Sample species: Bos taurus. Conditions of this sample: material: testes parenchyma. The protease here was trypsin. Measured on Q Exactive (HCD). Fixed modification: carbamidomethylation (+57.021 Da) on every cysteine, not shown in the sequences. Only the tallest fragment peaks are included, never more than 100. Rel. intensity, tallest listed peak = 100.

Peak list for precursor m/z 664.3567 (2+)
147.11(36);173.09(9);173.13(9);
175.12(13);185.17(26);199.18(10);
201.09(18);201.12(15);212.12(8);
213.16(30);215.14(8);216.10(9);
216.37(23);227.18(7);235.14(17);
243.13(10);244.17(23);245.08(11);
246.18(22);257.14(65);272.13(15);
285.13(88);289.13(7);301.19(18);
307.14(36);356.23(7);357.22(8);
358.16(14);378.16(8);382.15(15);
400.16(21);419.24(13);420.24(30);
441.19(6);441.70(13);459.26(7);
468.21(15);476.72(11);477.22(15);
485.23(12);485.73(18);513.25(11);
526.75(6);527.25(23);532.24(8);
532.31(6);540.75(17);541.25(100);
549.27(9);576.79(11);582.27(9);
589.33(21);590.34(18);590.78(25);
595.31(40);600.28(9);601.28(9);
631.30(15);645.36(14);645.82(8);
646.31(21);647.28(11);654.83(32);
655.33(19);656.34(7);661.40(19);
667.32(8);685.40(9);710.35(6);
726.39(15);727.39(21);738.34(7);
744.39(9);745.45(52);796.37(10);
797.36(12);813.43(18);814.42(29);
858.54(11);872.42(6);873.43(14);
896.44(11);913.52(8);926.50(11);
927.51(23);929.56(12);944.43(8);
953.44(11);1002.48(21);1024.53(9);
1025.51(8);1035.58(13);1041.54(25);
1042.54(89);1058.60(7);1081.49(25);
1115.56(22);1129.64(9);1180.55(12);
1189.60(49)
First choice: VLLEELANSDPK (confidence 90%)
PTMs: none
Elemental formula: C58H98N14O21
Calculated monoisotopic mass: 1326.7031 Da
Precursor mass error: -3.2 ppm
Matched intensity: 11%
Bonds covered: 7 of 11
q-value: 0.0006
From protein: Lysine demethylase 2A (KDM2A, A0A3Q1M3M3)
Protein positions: 494-505
Measured neutral mass: 1326.699 Da
Fragment assignments: y1 at 147.11; b2 at 213.16; a2 at 185.17; y2 at 244.17; y10 at 1115.56; y9 at 1002.48; y6 at 631.30; y8 at 873.43; y7 at 744.39; y10-H2O 2+ at 549.27